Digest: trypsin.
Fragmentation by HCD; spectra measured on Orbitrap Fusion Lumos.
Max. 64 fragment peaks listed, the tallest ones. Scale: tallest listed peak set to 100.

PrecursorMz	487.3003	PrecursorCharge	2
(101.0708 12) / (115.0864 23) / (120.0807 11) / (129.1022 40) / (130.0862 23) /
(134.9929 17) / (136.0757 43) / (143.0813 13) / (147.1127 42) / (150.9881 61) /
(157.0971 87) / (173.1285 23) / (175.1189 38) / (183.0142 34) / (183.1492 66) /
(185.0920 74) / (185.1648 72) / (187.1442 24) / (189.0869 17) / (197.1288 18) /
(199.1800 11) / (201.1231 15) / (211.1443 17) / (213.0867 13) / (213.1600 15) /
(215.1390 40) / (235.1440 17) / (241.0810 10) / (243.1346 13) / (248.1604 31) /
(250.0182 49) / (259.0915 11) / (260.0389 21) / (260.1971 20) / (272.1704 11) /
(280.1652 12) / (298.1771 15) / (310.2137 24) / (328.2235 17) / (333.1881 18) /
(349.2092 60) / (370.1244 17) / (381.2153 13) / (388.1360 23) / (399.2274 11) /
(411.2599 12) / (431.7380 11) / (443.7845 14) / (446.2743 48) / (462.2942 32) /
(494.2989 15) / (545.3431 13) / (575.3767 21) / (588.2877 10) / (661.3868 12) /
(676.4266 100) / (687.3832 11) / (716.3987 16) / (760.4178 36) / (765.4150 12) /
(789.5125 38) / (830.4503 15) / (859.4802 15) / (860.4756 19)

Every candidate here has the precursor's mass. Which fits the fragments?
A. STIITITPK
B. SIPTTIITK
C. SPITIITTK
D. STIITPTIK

The answer is C, SPITIITTK. The b and y ions that match come to 3 for A, 8 for B, 11 for C and 4 for D.

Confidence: 0.99
Fragment matches: {"147.1127": "y1", "248.1604": "y2", "349.2092": "y3", "462.2942": "y4", "575.3767": "y5", "676.4266": "y6", "789.5125": "y7", "443.7845": "y8^2", "185.0920": "b2", "298.1771": "b3", "399.2274": "b4", "129.1022": "y1-H2O", "130.0862": "y1-NH3", "280.1652": "b3-H2O", "381.2153": "b4-H2O", "494.2989": "b5-H2O", "157.0971": "a2", "310.2137": "internal-ITI-H2O", "328.2235": "internal-ITI"}